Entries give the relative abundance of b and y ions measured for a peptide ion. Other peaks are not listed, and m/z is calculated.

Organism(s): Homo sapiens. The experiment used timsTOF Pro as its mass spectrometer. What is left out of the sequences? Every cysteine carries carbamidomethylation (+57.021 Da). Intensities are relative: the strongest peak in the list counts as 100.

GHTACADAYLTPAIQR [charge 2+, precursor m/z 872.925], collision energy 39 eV
195.088:100 "b2"
296.135:10 "b3"
367.172:43 "b4"
527.203:44 "b5"
584.352:22 "y5"
685.399:47 "y6"
713.267:10 "b7"
784.304:45 "b8"
798.483:50 "y7"
947.368:26 "b9"
961.547:10 "y8"
1147.611:22 "y10"

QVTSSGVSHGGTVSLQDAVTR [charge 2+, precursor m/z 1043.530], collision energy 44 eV
276.167:58 "y2"
416.214:65 "b4"
503.246:51 "b5"
659.336:53 "b7"
746.368:15 "b8"
883.427:16 "b9"
889.474:100 "y8"
988.542:41 "y9"
1203.633:14 "y12"
1340.692:35 "y13"

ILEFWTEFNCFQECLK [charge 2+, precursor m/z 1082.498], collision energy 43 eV
227.175:53 "b2"
260.197:56 "y2"
356.218:91 "b3"
420.228:87 "y3"
503.286:100 "b4"
549.270:42 "y4"
677.329:31 "y5"
689.366:42 "b5"
790.413:27 "b6"
824.397:25 "y6"
919.456:10 "b7"
984.428:10 "y7"
1066.524:29 "b8"
1098.471:45 "y8"
1180.567:61 "b9"
1245.539:31 "y9"
1374.582:23 "y10"
1475.629:22 "y11"
1661.709:10 "y12"

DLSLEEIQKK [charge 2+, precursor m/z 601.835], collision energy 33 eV
229.118:26 "b2"
275.208:50 "y2"
316.150:55 "b3"
403.266:14 "y3"
429.234:53 "b4"
516.350:6 "y4"
558.277:23 "b5"
645.393:38 "y5"
687.320:13 "b6"
774.436:100 "y6"
887.520:66 "y7"
974.552:52 "y8"
1087.636:16 "y9"

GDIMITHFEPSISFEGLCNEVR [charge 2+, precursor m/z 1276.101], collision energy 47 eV
274.187:55 "y2"
286.140:98 "b3"
417.180:70 "b4"
530.264:60 "b5"
631.312:55 "b6"
677.304:32 "y5"
768.371:85 "b7"
915.439:30 "b8"
1044.482:100 "b9"
1210.552:50 "y10"
1341.651:27 "b12"